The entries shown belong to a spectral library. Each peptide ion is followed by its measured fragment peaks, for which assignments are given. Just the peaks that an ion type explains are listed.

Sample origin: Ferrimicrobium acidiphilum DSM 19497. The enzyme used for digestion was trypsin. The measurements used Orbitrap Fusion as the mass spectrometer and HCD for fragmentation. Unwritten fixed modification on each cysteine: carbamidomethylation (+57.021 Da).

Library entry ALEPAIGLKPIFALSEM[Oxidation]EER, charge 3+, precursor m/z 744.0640
157.133=233 = a2+
169.097=39 = int PA
185.128=230 = b2+
304.162=22 = y2+
314.172=67 = b3+
339.204=23 = int PAIG
398.664=24 = y6++
452.288=66 = int PAIGL
455.205=41 = y7++
482.260=24 = b5+
580.242=49 = y4+
580.383=67 = int PAIGLK
595.345=54 = b6+
639.679=138 = y17+++
645.286=21 = y5-CH4SO+
661.402=19 = b13++
669.320=23 = y11++
709.284=103 = y5+
732.318=63 = y6-CH4SO+
733.368=39 = y12++
796.316=372 = y6+
818.427=222 = y14++
845.406=35 = y7-CH4SO+
874.969=161 = y15++
909.400=166 = y7+
927.013=154 = y17-CH4SO++
950.009=32 = y17-H2O++
959.014=1000 = y17++
980.438=119 = y8+
1014.532=57 = y18-H2O++
1023.536=151 = y18++
1127.506=72 = y9+
1273.641=71 = y11-CH4SO+
1337.644=277 = y11+
Estimated probability: 99%

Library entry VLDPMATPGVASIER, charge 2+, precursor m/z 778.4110
175.118=30 = y1+
185.165=87 = a2+
201.107=44 = int PM-CO
213.160=69 = b2+
229.101=75 = int PM
300.139=86 = int PMA
328.187=121 = b3+
344.128=51 = int DPM
401.188=76 = int PMAT
414.733=35 = y8++
415.165=77 = int DPMA
425.236=37 = b4+
556.283=43 = b5+
575.317=64 = y5+
605.822=80 = y12-H2O++
614.825=440 = y12++
615.326=522 = y12++ iso1
627.322=95 = b6+
663.341=51 = y13-H2O++
663.834=73 = y13-NH3++
672.340=65 = y13++
710.362=29 = b7-H2O+
728.367=156 = b7+
731.409=35 = y7+
769.398=40 = p-H2O++
769.908=49 = p-NH3++
828.461=1000 = y8+
929.506=346 = y9+
1000.547=265 = y10+
1131.579=99 = y11+
1228.640=302 = y12+
1229.642=316 = y12+ iso1
1343.655=118 = y13+
1344.667=134 = y13+ iso1
Estimated probability: 99%